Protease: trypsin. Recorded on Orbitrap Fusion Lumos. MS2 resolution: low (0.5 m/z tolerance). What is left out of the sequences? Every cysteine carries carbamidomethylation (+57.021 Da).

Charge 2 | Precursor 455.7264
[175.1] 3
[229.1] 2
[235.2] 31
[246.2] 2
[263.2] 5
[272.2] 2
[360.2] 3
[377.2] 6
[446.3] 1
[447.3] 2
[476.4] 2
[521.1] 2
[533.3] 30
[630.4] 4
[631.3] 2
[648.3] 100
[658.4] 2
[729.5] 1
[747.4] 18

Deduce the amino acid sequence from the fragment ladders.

In neutral form, the 2+ precursor at m/z 455.7264 has a mass of 909.438 Da.

y ladder as read from the C-terminus, with water plus a proton (19.018) as the base:
y1 175.1: +156.1 = R
y2 246.2: +71.1 = A
y3 377.2: +131.0 = M
y4 476.4: +99.2 = V
y5 533.3: +56.9 = G
y6 648.3: +115.0 = D
y7 747.4: +99.1 = V
Beyond the last y ion, up to the whole peptide (MH+): 163.0 = Y

The peptide comes out as YVDGVMAR, calculated mass 909.438 Da.

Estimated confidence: confident, 99%
Peak annotations:
* 175.1 = y1
* 235.2 = a2
* 246.2 = y2
* 263.2 = b2
* 377.2 = y3
* 476.4 = y4
* 533.3 = y5
* 630.4 = y6-H2O
* 648.3 = y6
* 747.4 = y7